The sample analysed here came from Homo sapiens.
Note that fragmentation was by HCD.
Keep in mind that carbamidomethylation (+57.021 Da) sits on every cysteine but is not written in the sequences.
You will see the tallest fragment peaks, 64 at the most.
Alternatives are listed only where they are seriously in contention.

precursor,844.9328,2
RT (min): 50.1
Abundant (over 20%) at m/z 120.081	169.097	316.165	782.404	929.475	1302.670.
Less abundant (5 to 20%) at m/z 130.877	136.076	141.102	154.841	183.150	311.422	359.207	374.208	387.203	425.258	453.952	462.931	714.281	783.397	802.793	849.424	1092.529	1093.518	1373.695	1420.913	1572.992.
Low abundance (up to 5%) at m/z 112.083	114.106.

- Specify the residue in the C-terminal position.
  Arginine, i.e. R.

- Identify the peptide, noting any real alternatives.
  PAFAPLYFPMELHR
Conf.: very strong, 99%

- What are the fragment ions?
  m/z 120.081: imm(F)
m/z 136.076: imm(Y)
m/z 141.102: a2
m/z 169.097: b2
m/z 316.165: b3
m/z 359.207: a4
m/z 374.208: internal PLY
m/z 387.203: b4
m/z 425.258: y3
m/z 782.404: y6
m/z 929.475: y7
m/z 1092.529: y8
m/z 1302.670: y10
m/z 1373.695: y11

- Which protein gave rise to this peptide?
  Heme oxygenase 2 (HMOX2, P30519), residues 92 to 105.